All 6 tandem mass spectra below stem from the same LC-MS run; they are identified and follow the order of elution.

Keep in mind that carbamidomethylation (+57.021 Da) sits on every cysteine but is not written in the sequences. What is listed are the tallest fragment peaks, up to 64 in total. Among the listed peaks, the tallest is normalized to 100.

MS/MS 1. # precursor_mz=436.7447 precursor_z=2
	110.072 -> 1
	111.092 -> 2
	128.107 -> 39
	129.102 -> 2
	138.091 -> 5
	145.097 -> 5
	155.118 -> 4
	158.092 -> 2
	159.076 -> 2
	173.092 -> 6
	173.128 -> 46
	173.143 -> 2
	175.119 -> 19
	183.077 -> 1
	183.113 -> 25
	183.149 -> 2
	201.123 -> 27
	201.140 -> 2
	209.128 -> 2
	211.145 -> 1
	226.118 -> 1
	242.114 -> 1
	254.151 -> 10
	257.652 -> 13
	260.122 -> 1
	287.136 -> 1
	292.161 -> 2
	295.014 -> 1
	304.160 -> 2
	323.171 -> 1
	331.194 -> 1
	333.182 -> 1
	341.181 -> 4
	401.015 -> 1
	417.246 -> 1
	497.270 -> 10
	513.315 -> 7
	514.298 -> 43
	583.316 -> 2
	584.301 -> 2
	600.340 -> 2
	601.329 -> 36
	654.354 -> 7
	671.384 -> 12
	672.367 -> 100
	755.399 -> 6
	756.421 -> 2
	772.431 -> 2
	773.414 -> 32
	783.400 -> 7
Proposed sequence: VTASPLQ(deam)R (99%)
Mods: deamidation on Q7
Fragment matches:
- int TA-28, 145.10
- y1-17, 158.09
- int AS, 159.08
- int TA, 173.09
- a2, 173.13
- y1, 175.12
- b2-18, 183.11
- int PL-28, 183.15
- b2, 201.12
- int PL, 211.15
- int TAS-18, 242.11
- b3-18, 254.15
- y4(2+), 257.65
- int TAS, 260.12
- y2-17, 287.14
- y5-18(2+), 292.16
- y2, 304.16
- b4-18, 341.18
- y3, 417.25
- y4-17, 497.27
- y4, 514.30
- y5-18, 583.32
- y5-17, 584.30
- y5, 601.33
- y6-18, 654.35
- y6, 672.37
- y7-18, 755.40
- y7, 773.41

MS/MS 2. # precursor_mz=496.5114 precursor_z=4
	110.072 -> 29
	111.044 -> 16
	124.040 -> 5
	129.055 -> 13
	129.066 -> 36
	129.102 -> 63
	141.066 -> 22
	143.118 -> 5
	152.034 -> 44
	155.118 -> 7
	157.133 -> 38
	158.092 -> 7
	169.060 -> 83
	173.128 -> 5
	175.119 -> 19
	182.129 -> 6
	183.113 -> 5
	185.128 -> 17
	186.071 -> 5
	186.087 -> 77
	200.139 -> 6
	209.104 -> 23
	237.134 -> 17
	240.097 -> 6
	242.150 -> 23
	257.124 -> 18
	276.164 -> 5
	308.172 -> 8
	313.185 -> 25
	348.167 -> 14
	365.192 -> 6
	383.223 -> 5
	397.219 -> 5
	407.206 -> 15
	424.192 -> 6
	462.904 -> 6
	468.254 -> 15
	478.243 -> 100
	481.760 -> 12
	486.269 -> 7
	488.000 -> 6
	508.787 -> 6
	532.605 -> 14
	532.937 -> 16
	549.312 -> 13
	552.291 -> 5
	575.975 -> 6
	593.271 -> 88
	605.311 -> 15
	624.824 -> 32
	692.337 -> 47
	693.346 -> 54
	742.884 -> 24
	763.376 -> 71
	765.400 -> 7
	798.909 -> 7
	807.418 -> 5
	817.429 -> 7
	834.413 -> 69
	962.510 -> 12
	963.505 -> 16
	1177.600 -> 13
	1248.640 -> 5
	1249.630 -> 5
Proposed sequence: GQALQVHAGSAKAAVDAMTR with an M+1 precursor (90%)
Mods: none
Fragment matches:
- imm. H, 110.07
- int AG, 129.07
- int AL-28, 157.13
- a2, 158.09
- b2-17, 169.06
- y1, 175.12
- int AL, 185.13
- b2, 186.09
- int AK, 200.14
- int HA, 209.10
- int VH, 237.13
- b3-17, 240.10
- int LQ, 242.15
- b3, 257.12
- y2, 276.16
- int VHA, 308.17
- int QAL, 313.19
- int QVH, 365.19
- y3, 407.21
- y4, 478.24
- y9(2+), 481.76
- y17(3+), 575.98
- y5, 593.27
- y13(2+), 624.82
- y6, 692.34
- y14(2+), 693.35
- y15(2+), 742.88
- y7, 763.38
- y8, 834.41
- y9, 962.51
- y12, 1177.60
- y13, 1248.64

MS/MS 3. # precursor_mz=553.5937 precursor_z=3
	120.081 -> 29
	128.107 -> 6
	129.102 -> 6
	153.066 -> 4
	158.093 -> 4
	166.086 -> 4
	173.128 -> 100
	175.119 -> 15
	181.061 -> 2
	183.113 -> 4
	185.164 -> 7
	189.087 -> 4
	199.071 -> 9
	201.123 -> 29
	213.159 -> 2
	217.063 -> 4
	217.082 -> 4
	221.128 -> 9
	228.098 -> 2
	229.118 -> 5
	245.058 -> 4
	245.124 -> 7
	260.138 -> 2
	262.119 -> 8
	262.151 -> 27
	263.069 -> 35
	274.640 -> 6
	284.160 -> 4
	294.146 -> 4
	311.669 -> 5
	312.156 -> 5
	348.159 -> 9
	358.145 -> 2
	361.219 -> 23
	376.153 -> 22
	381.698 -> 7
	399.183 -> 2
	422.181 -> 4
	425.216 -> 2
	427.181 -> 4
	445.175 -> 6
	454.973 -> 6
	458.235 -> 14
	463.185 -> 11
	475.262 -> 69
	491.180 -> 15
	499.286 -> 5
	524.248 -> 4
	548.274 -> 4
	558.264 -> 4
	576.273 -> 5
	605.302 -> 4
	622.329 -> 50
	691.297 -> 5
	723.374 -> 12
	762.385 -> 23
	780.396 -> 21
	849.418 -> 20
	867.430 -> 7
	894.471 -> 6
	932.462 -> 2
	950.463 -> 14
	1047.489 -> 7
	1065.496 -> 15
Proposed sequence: TVM(ox)DIDTSGTFNVSR (99%)
Mods: oxidation on M3
Fragment matches:
- imm. F, 120.08
- y1-17, 158.09
- a2, 173.13
- y1, 175.12
- b2-18, 183.11
- int TS, 189.09
- int DT-18, 199.07
- b2, 201.12
- int DT, 217.08
- int DI, 229.12
- y2-17, 245.12
- int FN, 262.12
- y2, 262.15
- int M(ox)D, 263.07
- b3-64, 284.16
- y5(2+), 311.67
- b3, 348.16
- y3, 361.22
- int M(ox)DI, 376.15
- y7-18(2+), 381.70
- y8-18(2+), 425.22
- b4-18, 445.18
- y4-17, 458.24
- b4, 463.19
- y4, 475.26
- int M(ox)DID, 491.18
- a5, 548.27
- b5-18, 558.26
- b5, 576.27
- y5-17, 605.30
- y5, 622.33
- b6, 691.30
- y6, 723.37
- y7-18, 762.39
- y7, 780.40
- y8-18, 849.42
- y8, 867.43
- y9-18, 950.46
- y10-18, 1065.50

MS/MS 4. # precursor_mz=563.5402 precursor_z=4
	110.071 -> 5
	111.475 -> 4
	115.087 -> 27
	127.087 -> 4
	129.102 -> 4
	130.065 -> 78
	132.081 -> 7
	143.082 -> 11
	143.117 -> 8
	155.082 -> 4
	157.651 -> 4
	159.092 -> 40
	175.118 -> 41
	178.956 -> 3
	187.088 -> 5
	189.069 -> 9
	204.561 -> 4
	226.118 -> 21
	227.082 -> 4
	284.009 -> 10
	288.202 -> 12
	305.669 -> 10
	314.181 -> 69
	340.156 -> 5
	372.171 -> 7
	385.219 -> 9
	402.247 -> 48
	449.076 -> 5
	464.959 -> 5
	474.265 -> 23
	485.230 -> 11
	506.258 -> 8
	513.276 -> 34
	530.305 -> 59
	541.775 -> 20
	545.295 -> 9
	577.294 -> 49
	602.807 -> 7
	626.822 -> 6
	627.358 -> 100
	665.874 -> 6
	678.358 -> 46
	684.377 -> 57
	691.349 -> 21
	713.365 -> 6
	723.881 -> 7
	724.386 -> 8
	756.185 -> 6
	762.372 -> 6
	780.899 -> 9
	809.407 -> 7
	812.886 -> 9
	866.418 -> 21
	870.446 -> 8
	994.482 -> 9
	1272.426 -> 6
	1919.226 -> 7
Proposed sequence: AAVDAM(ox)TRHLAVEWGPQNIR (99%)
Mods: oxidation on M6
Fragment matches:
- imm. H, 110.07
- a2, 115.09
- int GP-28, 127.09
- b2, 143.08
- int GP, 155.08
- imm. W, 159.09
- y1, 175.12
- int PQ, 226.12
- y2, 288.20
- y5-17(2+), 305.67
- y5(2+), 314.18
- y3-17, 385.22
- y3, 402.25
- b9(2+), 485.23
- y4-17, 513.28
- y4, 530.31
- b10(2+), 541.78
- b11(2+), 577.29
- b12(2+), 626.82
- y5, 627.36
- y6, 684.38
- b13(2+), 691.35
- b15(2+), 812.89
- y7, 870.45

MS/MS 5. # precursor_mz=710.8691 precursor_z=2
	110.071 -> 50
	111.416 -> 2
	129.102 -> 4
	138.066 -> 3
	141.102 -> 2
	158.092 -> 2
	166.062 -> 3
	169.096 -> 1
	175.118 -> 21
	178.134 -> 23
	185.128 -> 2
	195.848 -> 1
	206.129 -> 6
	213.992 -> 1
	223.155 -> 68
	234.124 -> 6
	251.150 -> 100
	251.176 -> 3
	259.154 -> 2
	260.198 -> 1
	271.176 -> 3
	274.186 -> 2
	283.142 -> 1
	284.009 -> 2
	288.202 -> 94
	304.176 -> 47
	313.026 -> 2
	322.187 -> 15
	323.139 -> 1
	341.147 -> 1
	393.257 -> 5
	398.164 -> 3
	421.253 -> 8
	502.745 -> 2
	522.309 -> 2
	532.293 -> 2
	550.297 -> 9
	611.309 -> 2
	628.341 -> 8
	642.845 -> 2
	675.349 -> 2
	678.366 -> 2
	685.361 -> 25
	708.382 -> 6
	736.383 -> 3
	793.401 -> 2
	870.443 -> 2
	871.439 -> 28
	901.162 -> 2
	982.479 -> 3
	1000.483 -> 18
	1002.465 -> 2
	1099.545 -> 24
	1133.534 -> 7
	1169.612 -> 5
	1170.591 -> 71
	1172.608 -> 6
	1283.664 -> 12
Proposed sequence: HLAVEWGPQN(deam)IR (98%)
Mods: deamidation on N10
Fragment matches:
- imm. H, 110.07
- y1-17, 158.09
- y1, 175.12
- int LA, 185.13
- a2, 223.16
- b2, 251.15
- y2-17, 271.18
- int GPQ, 283.14
- y2, 288.20
- b3-18, 304.18
- b3, 322.19
- int PQN(deam), 341.15
- a4, 393.26
- int GPQN(deam), 398.16
- b4, 421.25
- b5, 550.30
- y5-17, 611.31
- y5, 628.34
- y6, 685.36
- a6, 708.38
- b6, 736.38
- b7, 793.40
- y7, 871.44
- y8-18, 982.48
- y8, 1000.48
- y9, 1099.55
- b10, 1133.53
- y10, 1170.59
- y11, 1283.66

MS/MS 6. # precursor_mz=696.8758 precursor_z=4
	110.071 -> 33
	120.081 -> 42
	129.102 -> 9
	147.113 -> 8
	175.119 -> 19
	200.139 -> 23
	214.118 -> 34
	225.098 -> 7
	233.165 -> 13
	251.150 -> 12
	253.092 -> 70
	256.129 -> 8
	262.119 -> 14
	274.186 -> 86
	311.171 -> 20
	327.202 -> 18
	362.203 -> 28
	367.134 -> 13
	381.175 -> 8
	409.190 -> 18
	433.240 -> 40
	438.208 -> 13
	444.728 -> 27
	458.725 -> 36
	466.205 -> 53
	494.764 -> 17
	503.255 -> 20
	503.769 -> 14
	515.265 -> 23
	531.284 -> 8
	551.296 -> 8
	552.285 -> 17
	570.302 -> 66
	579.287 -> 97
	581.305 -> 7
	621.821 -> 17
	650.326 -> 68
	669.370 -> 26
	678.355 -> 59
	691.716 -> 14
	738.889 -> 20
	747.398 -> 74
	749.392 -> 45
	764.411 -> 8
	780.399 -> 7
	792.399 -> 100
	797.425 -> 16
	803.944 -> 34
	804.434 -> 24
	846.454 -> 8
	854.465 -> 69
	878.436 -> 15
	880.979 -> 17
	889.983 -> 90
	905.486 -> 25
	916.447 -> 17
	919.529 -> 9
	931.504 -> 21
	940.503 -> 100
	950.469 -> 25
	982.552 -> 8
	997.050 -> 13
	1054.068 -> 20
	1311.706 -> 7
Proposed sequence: DHGGVIVNITATLGNRGQALQVHAGSAK (99%)
Mods: none
Fragment matches:
- imm. H, 110.07
- y1-18, 129.10
- y1, 147.11
- y2-18, 200.14
- int VN, 214.12
- a2, 225.10
- b2, 253.09
- int IVN, 327.20
- y4, 362.20
- b4, 367.13
- y5, 433.24
- a5, 438.21
- b9-17(2+), 444.73
- b5, 466.21
- b10-18(2+), 494.76
- b10(2+), 503.77
- a6, 551.30
- y6-18, 552.29
- y6, 570.30
- b6, 579.29
- y7, 669.37
- b7, 678.36
- y15-17(2+), 738.89
- y15(2+), 747.40
- y8-17, 780.40
- b8, 792.40
- y8, 797.43
- y16(2+), 803.94
- y17(2+), 854.47
- y18-18(2+), 880.98
- y18(2+), 889.98
- b9, 905.49
- y19-18(2+), 931.50
- y19(2+), 940.50
- y20(2+), 997.05
- y21(2+), 1054.07

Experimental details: Organism(s): Homo sapiens. For digestion, trypsin was used. Fragmentation technique: HCD.